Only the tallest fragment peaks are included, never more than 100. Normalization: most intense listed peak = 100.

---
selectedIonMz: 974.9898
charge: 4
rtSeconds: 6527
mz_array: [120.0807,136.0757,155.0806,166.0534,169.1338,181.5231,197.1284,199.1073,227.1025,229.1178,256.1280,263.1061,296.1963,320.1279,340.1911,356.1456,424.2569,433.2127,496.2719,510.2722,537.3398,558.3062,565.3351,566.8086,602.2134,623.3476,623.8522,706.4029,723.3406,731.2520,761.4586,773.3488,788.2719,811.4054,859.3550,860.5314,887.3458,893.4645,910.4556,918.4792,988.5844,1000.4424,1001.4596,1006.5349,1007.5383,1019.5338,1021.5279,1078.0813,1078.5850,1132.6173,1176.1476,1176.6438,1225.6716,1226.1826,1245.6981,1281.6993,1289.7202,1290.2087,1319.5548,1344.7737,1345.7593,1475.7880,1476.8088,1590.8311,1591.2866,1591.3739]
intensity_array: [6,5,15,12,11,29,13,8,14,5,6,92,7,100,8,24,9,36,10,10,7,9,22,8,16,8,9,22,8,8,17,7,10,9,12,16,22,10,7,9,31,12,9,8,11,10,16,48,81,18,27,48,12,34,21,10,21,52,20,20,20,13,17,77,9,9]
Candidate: RGPANPLPDTIIVMDPKPEIPVVQPEEMDEGVLGPM[Oxidation], 99%
PTMs: oxidation on M36 | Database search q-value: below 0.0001 | Protein: 40S ribosomal protein S3 (RPS3, S8EZS1) | Position in protein: 220-255
Explained peaks: {"y1": 166.0534, "y2": 263.1061, "y3": 320.1279, "y4": 433.2127, "y12": 1319.5548, "b5": 496.2719, "b7": 706.4029, "b9": 918.4792, "b10": 1019.5338, "b10^2": 510.2722, "b11": 1132.6173, "b11^2": 566.8086, "b12": 1245.6981, "b12^2": 623.3476, "b13": 1344.7737, "b14": 1475.7880, "b15": 1590.8311, "b19^2": 1021.5279, "b20^2": 1078.0813, "b22^2": 1176.1476, "b23^2": 1225.6716, "b24^2": 1289.7202, "y2-64": 199.1073, "y3-64": 256.1280, "b11-17^2": 558.3062, "int. GP": 155.0806, "int. PV-28": 169.1338, "int. PV": 197.1284, "int. PE": 227.1025, "int. PVV": 296.1963, "int. PEE": 356.1456, "int. PVVQ": 424.2569, "int. PKPEI": 565.3351, "int. PEEMD": 602.2134, "int. PEEMDE": 731.2520, "b12^2 M+1": 623.8522, "b20^2 M+1": 1078.5850, "b22^2 M+1": 1176.6438, "b23^2 M+1": 1226.1826}

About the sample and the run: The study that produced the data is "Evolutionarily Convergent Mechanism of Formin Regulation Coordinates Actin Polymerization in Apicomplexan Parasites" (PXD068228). The sample derives from Toxoplasma gondii ME49. Sample conditions: strain: ME49; extract: in-gel tryptic digest. Enzymatic digestion was performed using trypsin. MS used: Orbitrap Eclipse.